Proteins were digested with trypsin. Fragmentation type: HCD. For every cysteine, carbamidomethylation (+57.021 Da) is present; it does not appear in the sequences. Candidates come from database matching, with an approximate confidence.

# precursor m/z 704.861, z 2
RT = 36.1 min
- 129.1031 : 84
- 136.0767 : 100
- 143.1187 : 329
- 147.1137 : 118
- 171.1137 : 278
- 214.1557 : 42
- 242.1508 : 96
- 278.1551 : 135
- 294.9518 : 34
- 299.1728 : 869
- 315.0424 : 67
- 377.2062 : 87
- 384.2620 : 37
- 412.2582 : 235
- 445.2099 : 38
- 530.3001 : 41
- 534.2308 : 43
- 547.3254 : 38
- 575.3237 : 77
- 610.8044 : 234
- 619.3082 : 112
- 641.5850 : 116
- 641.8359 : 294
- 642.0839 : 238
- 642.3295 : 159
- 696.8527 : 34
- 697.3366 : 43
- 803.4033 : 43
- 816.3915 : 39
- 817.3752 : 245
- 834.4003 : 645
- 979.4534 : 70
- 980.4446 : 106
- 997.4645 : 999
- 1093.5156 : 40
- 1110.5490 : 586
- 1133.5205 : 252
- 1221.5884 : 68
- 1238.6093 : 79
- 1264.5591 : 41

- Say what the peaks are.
  y8 = 997.46, b3 = 299.17, y7 = 834.40, y9 = 1110.55, a2 = 143.12, b2 = 171.11, y7-NH3 = 817.38, b4 = 412.26, y10-H2O++ = 610.80, y1 = 147.11, y5 = 619.31, y8-NH3 = 980.44, imm(Y) = 136.08, LQ internal = 242.15, y3 = 377.21, y1-H2O = 129.10, y10 = 1238.61, b5 = 575.32, y8-H2O = 979.45, y10-NH3 = 1221.59, LQ-CO internal = 214.16, y9-NH3 = 1093.52, y7-H2O = 816.39, a5 = 547.33, a4 = 384.26

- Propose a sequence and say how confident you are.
  GLQLYQSNQTEK
Match probability: 99%

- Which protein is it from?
  43 kDa receptor-associated protein of the synapse (RAPSN, Q13702), residues 13 to 24.

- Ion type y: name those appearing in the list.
  y1, y3, y5, y7, y8, y9 and y10.

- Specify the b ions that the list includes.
  b2, b3, b4 and b5.

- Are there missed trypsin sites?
  No, none.